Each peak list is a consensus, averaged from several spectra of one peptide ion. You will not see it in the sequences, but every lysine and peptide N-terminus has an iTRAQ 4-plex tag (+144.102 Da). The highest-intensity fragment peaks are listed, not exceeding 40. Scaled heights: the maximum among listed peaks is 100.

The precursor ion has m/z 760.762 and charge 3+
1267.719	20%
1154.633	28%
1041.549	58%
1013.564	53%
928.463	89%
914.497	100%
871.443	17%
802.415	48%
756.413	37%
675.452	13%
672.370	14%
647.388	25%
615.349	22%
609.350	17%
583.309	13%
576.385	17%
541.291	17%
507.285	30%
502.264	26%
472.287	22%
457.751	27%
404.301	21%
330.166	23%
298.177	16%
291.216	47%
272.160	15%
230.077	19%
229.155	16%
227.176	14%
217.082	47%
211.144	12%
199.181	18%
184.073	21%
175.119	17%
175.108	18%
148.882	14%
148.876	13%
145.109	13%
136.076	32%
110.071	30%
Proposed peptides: {"LEDIGELVLLIGDFHSPIR": "secure, 99%"}
Elemental formula: C102[13C]3H170N25[15N]O30; Calculated mass: 2279.2647 Da; Cleavages seen: 13 of 18
Peak assignments: 110.071 -> imm. H; 145.109 -> cleaved tag; 175.119 -> y1; 199.181 -> LL-CO internal; 211.144 -> PI internal; 227.176 -> LL internal; 298.177 -> SPI internal; 472.287 -> y4; 502.264 -> b3; 609.350 -> y5; 615.349 -> b4; 672.370 -> b5; 756.413 -> y6; 871.443 -> y7; 914.497 -> b7; 928.463 -> y8; 1013.564 -> b8; 1041.549 -> y9; 1154.633 -> y10; 1267.719 -> y11

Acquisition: Source organism: Plasmodium falciparum. Precursors were fragmented using HCD.